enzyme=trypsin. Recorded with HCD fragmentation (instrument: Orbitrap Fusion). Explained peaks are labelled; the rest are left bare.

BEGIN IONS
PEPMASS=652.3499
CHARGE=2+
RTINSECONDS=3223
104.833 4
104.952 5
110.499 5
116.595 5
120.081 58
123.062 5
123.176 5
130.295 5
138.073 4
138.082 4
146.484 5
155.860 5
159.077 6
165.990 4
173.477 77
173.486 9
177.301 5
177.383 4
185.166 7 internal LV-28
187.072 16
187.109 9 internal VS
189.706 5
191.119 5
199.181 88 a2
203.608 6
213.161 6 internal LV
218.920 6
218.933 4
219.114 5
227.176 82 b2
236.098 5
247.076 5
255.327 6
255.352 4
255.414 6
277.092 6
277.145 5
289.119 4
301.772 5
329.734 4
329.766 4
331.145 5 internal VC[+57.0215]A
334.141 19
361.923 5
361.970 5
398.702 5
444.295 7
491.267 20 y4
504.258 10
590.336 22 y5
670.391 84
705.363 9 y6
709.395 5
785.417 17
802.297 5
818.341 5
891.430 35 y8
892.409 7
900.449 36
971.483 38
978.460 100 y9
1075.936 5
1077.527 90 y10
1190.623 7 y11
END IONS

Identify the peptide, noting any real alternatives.
ILVSGEDVC[+57.0215]ALK, 99%
Probably co-isolated: DAFADDPEGLVR, 2+, precursor 652.81. Ions: b2 187.072, b3 334.141, y4 444.295, y6 670.391, y7 785.417, y8 900.449, y9 971.483